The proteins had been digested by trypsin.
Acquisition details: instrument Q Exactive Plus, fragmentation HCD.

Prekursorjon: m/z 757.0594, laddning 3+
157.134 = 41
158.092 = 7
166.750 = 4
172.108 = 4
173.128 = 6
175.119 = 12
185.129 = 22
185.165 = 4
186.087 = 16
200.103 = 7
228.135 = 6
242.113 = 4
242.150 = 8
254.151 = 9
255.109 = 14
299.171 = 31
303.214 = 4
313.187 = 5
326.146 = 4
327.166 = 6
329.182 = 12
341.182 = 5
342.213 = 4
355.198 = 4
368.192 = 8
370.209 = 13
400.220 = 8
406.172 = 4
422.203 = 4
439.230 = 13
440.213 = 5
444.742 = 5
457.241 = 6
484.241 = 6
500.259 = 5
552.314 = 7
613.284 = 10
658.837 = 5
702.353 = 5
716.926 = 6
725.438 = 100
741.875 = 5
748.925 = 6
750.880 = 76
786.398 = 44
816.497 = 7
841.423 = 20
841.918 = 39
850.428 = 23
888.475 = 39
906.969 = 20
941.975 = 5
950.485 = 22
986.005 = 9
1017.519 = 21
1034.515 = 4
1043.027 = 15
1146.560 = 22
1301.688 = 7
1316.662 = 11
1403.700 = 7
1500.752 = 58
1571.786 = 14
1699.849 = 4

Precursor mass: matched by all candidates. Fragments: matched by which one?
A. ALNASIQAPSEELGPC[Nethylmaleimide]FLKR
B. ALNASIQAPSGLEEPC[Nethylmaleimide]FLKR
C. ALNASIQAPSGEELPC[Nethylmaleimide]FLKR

Option: B; peptide: ALNASIQAPSGLEEPC[Nethylmaleimide]FLKR.

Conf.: 0.99
Marked peaks: 157.134 = a2, 158.092 = y1-NH3, 172.108 = int QA-CO, 175.119 = y1, 185.129 = b2, 186.087 = int NA, 200.103 = int QA, 228.135 = int LN, 242.113 = int PSG, 242.150 = int IQ, 299.171 = b3, 303.214 = y2, 313.187 = int IQA, 329.182 = int SIQ, 342.213 = a4, 355.198 = int PSGL, 370.209 = b4, 400.220 = int ASIQ, 439.230 = b5-H2O, 440.213 = b5-NH3, 444.742 = y6++, 457.241 = b5, 484.241 = int PSGLE, 500.259 = y7-H2O++, 552.314 = b6-H2O, 613.284 = int PSGLEE, 658.837 = y10++, 702.353 = y11++, 741.875 = y12-H2O++, 750.880 = y12++, 786.398 = y13++, 841.423 = y14-H2O++, 841.918 = y14-NH3++, 850.428 = y14++, 888.475 = y6, 906.969 = y15++, 941.975 = y16-NH3++, 950.485 = y16++, 986.005 = y17++, 1017.519 = y7, 1034.515 = y18-NH3++, 1043.027 = y18++, 1146.560 = y8, 1316.662 = y10, 1403.700 = y11, 1500.752 = y12, 1571.786 = y13, 1699.849 = y14